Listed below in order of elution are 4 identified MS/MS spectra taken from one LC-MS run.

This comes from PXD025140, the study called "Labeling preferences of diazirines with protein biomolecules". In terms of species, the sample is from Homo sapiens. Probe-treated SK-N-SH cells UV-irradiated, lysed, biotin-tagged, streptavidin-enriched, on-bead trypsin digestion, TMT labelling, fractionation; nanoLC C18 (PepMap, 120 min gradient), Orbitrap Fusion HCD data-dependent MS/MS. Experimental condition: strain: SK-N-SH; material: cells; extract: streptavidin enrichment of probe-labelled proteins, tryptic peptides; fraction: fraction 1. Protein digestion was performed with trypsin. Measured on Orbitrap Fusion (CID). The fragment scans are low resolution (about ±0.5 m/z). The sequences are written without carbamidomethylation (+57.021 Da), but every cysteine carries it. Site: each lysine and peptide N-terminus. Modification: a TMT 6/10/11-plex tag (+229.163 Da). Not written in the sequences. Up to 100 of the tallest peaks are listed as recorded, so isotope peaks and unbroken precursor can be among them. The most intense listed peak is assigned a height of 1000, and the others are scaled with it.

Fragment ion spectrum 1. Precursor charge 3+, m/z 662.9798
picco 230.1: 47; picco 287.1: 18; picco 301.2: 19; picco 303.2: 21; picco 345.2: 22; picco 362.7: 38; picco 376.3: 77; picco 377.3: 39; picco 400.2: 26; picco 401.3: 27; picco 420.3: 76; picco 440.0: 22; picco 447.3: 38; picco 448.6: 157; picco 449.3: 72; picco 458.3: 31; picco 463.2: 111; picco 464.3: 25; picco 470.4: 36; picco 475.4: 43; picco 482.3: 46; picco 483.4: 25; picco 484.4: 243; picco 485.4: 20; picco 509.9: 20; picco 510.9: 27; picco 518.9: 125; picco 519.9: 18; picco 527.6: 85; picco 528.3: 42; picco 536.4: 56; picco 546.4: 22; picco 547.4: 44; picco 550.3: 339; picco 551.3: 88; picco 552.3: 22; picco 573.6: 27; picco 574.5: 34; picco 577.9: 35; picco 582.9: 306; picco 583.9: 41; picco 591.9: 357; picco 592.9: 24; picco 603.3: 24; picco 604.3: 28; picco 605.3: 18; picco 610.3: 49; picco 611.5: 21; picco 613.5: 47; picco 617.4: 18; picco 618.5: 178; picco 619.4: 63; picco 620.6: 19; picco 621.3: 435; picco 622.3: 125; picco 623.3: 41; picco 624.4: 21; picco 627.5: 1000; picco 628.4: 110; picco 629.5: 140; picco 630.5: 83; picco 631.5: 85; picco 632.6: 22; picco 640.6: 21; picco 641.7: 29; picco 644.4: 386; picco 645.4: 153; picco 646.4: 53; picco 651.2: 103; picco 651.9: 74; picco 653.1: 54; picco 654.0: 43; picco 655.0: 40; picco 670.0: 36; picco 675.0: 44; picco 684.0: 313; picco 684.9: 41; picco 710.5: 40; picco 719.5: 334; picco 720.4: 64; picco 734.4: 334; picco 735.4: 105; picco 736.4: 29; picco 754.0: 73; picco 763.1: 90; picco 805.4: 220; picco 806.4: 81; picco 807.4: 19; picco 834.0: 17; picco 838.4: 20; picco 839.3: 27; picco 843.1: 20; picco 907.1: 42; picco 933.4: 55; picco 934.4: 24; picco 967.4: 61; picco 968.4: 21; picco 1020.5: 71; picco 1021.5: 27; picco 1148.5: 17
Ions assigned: 303.2 is y_2, 463.2 is y_3, 550.3 is y_4, 621.3 is y_5, 734.4 is y_6, 805.4 is y_7, 933.4 is y_8, 1020.5 is y_9, 510.9 is y_9++, 546.4 is y_10++, 1148.5 is y_11, 345.2 is b_1, 482.3 is b_2, 610.3 is b_3, 839.3 is b_5, 448.6 is b_6++, 967.4 is b_7, 484.4 is b_7++, 527.6 is b_8++, 591.9 is b_9++, 627.5 is b_10++, 684.0 is b_11++, 719.5 is b_12++, 763.1 is b_13++, 603.3 is y_5-H2O, 518.9 is b_8-H2O++, 582.9 is b_9-H2O++, 618.5 is b_10-H2O++, 551.3 is y_4 isotope, 622.3 is y_5 isotope, 735.4 is y_6 isotope, 806.4 is y_7 isotope, 934.4 is y_8 isotope, 968.4 is b_7 isotope, 1021.5 is y_9 isotope
Plausible peptides:
* DHQNDGASQALASCQR (0.99)
Calculated mass: 1985.9176 Da; Mass error: -0.0 ppm; Share of listed intensity explained: 64%; Bonds covered: 13 of 15; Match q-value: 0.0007

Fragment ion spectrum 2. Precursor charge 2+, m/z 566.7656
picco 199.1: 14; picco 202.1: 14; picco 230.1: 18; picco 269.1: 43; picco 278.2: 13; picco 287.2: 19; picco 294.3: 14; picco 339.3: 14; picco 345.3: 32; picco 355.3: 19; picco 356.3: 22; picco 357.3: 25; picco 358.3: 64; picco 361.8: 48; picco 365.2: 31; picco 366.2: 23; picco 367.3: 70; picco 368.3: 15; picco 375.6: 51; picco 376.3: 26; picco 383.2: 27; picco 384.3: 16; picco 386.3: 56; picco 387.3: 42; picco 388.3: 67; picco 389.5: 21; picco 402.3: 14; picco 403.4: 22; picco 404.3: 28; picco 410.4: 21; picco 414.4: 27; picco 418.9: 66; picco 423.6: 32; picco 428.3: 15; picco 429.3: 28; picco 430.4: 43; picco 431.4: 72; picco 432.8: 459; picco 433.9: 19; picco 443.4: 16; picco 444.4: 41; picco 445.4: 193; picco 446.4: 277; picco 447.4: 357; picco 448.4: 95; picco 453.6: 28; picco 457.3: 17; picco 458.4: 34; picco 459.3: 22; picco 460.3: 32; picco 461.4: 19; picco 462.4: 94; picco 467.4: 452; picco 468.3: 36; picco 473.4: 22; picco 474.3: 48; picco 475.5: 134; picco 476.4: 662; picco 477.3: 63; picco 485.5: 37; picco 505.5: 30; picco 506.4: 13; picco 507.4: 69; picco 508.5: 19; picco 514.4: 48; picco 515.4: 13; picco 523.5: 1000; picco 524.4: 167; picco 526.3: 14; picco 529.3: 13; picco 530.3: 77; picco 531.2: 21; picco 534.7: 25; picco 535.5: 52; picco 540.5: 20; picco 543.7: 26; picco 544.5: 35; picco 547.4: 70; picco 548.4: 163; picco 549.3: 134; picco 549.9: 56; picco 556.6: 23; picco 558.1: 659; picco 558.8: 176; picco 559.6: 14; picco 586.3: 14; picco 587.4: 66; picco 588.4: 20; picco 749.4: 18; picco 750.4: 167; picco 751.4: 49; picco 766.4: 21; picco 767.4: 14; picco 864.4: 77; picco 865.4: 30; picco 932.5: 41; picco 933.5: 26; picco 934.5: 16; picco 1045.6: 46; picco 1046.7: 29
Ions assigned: 269.1 is y_2, 383.2 is y_3, 766.4 is y_6, 367.3 is b_1, 530.3 is b_2, 587.4 is b_3, 750.4 is b_4, 864.4 is b_5, 432.8 is b_5++, 476.4 is b_6++, 365.2 is y_3-H2O, 467.4 is b_6-H2O++, 558.1 is p-H2O++, 368.3 is b_1 isotope, 531.2 is b_2 isotope, 588.4 is b_3 isotope, 751.4 is b_4 isotope, 865.4 is b_5 isotope
Plausible peptides:
* HYGYNSY (0.98)
Calculated mass: 1131.5188 Da; Mass error: -1.9 ppm; Share of listed intensity explained: 37%; Bonds covered: 6 of 6; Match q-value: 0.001

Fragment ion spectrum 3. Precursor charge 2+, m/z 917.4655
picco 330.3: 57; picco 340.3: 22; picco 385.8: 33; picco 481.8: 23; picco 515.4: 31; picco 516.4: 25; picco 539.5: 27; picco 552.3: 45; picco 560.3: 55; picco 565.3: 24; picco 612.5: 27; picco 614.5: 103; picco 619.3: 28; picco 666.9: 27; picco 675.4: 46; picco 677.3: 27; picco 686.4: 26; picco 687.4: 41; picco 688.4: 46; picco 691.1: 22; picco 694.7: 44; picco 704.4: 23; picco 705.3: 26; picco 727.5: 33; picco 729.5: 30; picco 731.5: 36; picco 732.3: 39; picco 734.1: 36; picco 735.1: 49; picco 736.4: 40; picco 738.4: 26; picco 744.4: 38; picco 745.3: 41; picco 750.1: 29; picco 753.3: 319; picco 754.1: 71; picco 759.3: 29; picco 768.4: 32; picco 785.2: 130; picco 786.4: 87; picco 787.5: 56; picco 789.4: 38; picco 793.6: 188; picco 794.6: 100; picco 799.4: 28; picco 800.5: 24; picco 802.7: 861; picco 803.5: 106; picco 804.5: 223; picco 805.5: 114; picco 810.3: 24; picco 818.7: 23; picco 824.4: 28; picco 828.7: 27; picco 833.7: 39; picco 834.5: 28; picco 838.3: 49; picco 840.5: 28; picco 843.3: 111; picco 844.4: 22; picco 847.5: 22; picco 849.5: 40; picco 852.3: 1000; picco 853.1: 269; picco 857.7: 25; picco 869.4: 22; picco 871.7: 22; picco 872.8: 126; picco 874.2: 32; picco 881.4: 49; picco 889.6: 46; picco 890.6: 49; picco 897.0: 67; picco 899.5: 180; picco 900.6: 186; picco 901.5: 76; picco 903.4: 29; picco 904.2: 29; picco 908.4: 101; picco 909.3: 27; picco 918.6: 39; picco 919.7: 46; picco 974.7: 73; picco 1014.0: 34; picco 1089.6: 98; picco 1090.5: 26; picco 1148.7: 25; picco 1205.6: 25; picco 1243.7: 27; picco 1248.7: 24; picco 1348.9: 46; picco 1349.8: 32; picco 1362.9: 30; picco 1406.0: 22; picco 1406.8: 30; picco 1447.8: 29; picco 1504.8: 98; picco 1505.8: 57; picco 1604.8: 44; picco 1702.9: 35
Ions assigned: 330.3 is y_3, 560.3 is b_3, 675.4 is b_4, 804.5 is b_5, 974.7 is b_7, 1089.6 is b_8, 1504.8 is b_13, 1702.9 is b_15, 727.5 is y_8-H2O, 899.5 is b_6-H2O, 900.6 is b_6-NH3, 889.6 is a_6, 908.4 is p-H2O++, 805.5 is b_5 isotope, 901.5 is b_6-NH3 isotope, 1090.5 is b_8 isotope, 1505.8 is b_13 isotope
Plausible peptides:
* SQDDEIGDGTTGVVVL (0.99)
Calculated mass: 1832.9206 Da; Mass error: -2.3 ppm; Share of listed intensity explained: 21%; Bonds covered: 7 of 15; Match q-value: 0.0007

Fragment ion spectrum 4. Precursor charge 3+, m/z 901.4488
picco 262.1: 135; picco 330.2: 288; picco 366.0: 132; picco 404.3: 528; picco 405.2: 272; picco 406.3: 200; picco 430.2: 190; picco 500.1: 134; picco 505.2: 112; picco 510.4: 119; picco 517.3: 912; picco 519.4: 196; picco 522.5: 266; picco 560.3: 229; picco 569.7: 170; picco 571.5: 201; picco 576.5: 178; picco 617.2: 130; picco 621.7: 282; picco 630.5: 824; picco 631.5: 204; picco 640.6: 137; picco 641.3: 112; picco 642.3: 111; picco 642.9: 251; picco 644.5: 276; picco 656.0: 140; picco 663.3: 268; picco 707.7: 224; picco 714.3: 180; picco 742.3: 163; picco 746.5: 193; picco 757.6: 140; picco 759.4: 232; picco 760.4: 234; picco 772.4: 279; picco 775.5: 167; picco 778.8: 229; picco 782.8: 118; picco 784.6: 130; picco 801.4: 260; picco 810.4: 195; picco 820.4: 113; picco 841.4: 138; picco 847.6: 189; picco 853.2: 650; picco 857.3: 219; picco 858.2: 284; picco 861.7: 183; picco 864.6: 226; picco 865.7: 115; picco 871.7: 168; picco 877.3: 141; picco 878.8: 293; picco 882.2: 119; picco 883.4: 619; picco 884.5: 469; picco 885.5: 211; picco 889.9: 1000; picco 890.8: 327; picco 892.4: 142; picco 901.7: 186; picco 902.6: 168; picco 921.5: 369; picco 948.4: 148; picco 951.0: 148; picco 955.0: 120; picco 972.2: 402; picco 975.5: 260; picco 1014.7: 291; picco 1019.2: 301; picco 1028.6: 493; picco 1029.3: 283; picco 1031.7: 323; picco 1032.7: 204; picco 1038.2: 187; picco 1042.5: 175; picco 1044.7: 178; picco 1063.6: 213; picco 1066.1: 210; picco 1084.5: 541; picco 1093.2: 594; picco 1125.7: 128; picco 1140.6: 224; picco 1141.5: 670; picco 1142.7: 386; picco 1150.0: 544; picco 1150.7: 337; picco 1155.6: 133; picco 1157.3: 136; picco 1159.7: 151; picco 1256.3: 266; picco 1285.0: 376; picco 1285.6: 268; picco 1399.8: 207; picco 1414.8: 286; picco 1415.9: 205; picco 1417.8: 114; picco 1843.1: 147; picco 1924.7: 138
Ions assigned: 404.3 is y_3, 517.3 is y_4, 630.5 is y_5, 759.4 is y_6, 1031.7 is y_9, 1159.7 is y_10, 1417.8 is y_12, 784.6 is b_5, 1042.5 is b_7, 1155.6 is b_8, 1285.0 is b_9, 707.7 is b_10++, 864.6 is b_13++, 921.5 is b_14++, 972.2 is b_15++, 1093.2 is b_17++, 1150.0 is b_18++, 1084.5 is b_17-H2O++, 631.5 is y_5 isotope, 1032.7 is y_9 isotope
Plausible peptides:
* IAQLEEELEEEQGNTELINDR at M+1 (0.90)
Calculated mass: 2700.3293 Da; Share of listed intensity explained: 28%; Bonds covered: 13 of 20